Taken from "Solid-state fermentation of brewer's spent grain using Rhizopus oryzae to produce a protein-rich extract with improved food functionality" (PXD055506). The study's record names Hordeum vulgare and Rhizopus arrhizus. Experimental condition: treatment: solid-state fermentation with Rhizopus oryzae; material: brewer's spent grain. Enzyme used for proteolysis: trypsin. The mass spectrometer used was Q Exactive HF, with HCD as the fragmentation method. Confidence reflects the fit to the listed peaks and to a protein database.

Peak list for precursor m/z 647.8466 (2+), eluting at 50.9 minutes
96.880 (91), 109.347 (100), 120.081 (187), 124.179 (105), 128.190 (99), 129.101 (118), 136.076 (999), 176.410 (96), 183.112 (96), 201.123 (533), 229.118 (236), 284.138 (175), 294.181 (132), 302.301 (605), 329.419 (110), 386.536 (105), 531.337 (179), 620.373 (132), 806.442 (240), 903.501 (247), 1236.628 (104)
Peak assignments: 294.181: y2 | 620.373: y5 | 806.442: y6 | 903.501: y7 | 229.118: b2 | 129.101: y1-H2O | 201.123: a2 | 284.138: internal PW | 120.081: imm(F) | 136.076: imm(Y)
Proposed peptide: EVYPWINVFK - very high
Elemental formula: C65H91N13O15 | Calculated monoisotopic mass: 1293.6758 Da | Precursor error: +2.2 ppm | Intensity explained: 64% | Backbone bonds with an ion: 5 of 9 | Precursor neutral mass: 1293.679 Da